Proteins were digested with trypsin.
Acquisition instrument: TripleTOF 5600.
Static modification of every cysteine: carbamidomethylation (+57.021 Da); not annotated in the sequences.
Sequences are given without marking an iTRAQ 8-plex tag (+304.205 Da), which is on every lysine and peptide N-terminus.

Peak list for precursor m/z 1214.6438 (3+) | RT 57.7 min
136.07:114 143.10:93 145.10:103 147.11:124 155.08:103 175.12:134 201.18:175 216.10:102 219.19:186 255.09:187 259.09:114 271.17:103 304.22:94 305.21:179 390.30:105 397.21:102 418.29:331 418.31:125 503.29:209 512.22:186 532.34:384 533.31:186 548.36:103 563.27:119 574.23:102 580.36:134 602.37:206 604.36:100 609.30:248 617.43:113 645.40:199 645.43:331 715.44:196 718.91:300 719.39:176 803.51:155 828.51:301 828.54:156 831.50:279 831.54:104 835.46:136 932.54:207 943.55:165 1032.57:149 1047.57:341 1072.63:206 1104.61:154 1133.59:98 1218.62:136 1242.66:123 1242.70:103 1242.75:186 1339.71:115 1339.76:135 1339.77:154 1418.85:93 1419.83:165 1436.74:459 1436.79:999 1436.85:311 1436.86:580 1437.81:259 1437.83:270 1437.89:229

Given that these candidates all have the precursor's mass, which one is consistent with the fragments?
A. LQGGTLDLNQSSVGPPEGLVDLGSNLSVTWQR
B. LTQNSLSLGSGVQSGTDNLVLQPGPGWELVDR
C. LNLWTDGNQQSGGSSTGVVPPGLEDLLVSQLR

Selected: C, LNLWTDGNQQSGGSSTGVVPPGLEDLLVSQLR. b and y ions matched to peaks: 2 for A, 2 for B and 18 for C.

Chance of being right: 0.99
Peak labels: [(1436.79, "y13"), (532.34, "b2"), (1047.57, "b6"), (645.43, "b3"), (418.29, "b1"), (718.91, "y13++"), (831.50, "b4"), (503.29, "y4"), (932.54, "b5"), (602.37, "y5"), (715.44, "y6"), (305.21, "cleaved tag"), (943.55, "y8"), (828.54, "y7"), (1104.61, "b7"), (1032.57, "y21-NH3++"), (1218.62, "b8"), (1339.76, "y12"), (175.12, "y1"), (617.43, "a3"), (390.30, "a1"), (271.17, "y2-NH3"), (1242.70, "y11"), (216.10, "QS internal")]